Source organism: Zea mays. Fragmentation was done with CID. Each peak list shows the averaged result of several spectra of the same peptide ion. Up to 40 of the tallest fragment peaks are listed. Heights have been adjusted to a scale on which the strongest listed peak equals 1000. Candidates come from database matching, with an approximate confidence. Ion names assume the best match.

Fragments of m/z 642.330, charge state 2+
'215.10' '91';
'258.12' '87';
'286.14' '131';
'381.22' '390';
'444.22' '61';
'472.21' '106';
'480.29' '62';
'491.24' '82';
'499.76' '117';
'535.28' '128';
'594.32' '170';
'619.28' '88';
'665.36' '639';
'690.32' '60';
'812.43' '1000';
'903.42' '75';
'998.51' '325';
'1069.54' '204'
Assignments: 381.22 [y3 +PHK]; 480.29 [y4 +V]; 594.32 [y5 +N]; 665.36 [y6 +A]; 812.43 [y7 +F]; 998.51 [y8 +W]; 499.76 [y8^2]; 1069.54 [y9 +A]; 535.28 [y9^2]; 215.10 [b2 +DV]; 286.14 [b3 +A]; 472.21 [b4 +W]; 619.28 [b5 +F]; 690.32 [b6 +A]; 903.42 [b8 +NV]; 491.24 [y8-NH3^2]; 444.22 [a4]; 258.12 [internal AW]
Possible identities:
* DVAWFANVPHK, 0.99
Calculated monoisotopic mass: 1282.6459 Da | Order not fixed by the main ion series: D1-V2, P9-K11